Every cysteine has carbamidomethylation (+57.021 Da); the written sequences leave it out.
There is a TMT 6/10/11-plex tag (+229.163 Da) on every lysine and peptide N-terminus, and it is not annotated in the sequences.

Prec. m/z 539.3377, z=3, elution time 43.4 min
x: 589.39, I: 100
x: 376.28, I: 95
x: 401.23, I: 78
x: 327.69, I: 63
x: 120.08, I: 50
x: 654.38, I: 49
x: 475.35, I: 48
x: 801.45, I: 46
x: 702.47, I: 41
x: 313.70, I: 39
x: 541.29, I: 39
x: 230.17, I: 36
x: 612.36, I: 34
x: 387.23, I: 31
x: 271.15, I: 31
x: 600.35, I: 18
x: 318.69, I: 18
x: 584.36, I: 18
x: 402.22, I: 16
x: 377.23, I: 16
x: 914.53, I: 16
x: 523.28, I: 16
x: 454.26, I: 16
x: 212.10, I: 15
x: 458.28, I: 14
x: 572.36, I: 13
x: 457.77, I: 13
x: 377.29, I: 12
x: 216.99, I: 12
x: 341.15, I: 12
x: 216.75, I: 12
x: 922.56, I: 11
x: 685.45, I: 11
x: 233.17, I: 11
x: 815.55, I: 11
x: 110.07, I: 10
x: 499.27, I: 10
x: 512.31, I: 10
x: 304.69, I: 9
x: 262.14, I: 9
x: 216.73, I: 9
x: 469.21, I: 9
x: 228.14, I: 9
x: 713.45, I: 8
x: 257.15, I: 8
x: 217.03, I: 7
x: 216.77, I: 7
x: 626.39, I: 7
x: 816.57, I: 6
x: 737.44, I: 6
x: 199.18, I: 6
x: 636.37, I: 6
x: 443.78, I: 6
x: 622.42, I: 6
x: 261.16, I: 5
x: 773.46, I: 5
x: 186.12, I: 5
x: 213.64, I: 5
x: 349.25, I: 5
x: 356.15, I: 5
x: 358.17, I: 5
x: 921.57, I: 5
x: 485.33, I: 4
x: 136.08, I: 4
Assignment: SHSIFLINVK
Reliability: 99%
Modified residues: only the fixed ones
Matched intensity: 69%
Bond coverage: 8 of 9
Protein match: Kinesin-1 heavy chain (Kif5b, Q2PQA9)
Species: Rattus norvegicus
Order not shown by the fragments: S1-H2
Fragment ions: 376.28 = y1 | 475.35 = y2 | 589.39 = y3 | 702.47 = y4 | 815.55 = y5 | 454.26 = b2 | 541.29 = b3 | 271.15 = b3++ | 654.38 = b4 | 327.69 = b4++ | 801.45 = b5 | 401.23 = b5++ | 914.53 = b6 | 457.77 = b6++ | 572.36 = y3-NH3 | 685.45 = y4-NH3 | 523.28 = b3-H2O | 262.14 = b3-H2O++ | 636.37 = b4-H2O | 318.69 = b4-H2O++ | 612.36 = b9-NH3++ | 228.14 = int. IN | 233.17 = int. IF-CO | 261.16 = int. IF | 110.07 = imm(H) | 120.08 = imm(F) | 230.17 = cleaved tag

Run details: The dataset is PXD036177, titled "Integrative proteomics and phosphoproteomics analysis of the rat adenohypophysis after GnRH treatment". The biological source of the sample is Rattus norvegicus. Sample details: material: adenohypophysis; multiplexed conditions: negative control and GnRH (gonadorelin) treated. Proteins were cut into peptides with trypsin. Mass spectrometer Q Exactive HF, fragmentation HCD.